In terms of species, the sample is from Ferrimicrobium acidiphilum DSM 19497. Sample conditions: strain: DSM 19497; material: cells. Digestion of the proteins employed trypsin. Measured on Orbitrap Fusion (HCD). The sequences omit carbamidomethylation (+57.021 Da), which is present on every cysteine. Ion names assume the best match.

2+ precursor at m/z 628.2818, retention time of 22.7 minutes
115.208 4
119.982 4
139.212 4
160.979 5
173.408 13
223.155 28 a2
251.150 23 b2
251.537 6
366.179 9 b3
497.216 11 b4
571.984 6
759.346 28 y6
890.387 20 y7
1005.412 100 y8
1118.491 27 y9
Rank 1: HIDMPCTPER 0.90
Modifications: only the fixed ones; Precursor mass error: +0.4 ppm; Backbone bonds with an ion: 4 of 9; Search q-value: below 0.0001; Protein: Carbon monoxide dehydrogenase large chain (cutL4, A0A0D8FQ56); Residues: 740-749; Taxon: Ferrimicrobium acidiphilum; Measured neutral mass: 1254.549 Da; Order taken from the database: P5-R10